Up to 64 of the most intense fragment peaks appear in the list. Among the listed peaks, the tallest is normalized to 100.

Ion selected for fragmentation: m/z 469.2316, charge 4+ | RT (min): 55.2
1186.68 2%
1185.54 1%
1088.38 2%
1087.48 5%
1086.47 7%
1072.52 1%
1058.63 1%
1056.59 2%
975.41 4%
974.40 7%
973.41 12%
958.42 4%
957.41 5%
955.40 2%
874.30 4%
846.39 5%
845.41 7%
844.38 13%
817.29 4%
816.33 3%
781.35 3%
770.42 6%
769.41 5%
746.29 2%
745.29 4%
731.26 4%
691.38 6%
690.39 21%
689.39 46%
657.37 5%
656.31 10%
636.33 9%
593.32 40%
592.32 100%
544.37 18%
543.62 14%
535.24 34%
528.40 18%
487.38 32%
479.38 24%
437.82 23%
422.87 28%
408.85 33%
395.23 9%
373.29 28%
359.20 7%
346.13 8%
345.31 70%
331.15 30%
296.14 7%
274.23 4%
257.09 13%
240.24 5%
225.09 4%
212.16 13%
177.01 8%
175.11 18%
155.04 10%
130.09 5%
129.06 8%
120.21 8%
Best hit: LC[Glutathione]SAHGVLVPGGFGVR
Match probability: 85%
Mods: glutathionylation on C2
Elemental formula: C80H128N24O24S2
Calculated mass: 1872.8975 Da
Intensity explained: 58%
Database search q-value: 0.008
Protein's organism: Homo sapiens
Measured neutral mass: 1872.897 Da
Residues whose order the peaks leave open: L1-S3, A4-H5, G12-F13
Annotated peaks: 120.21 Imm-F; 175.11 y1; 257.09 y2-NH3; 274.23 y2; 331.15 y3; 345.31 y7 2+; 422.87 y13 3+; 437.82 b6 2+; 487.38 b7 2+; 535.24 y5; 543.62 b8 2+; 592.32 y6; 689.39 y7; 690.39 y7 M+1; 817.29 b5; 874.30 b6; 955.40 b7-H2O; 973.41 b7; 974.40 b7 M+1; 1086.47 b8; 1087.48 b8 M+1; 1185.54 b9

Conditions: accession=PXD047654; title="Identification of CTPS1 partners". The biological source of the sample is Homo sapiens. Sample details: strain: HEK293T; material: cells; extract: GFP-Trap immunoprecipitate, on-bead tryptic digest. The peptides result from digestion with trypsin. Instrument: Orbitrap Fusion (fragmentation by HCD). Expect fragment mass errors of up to 0.5 m/z.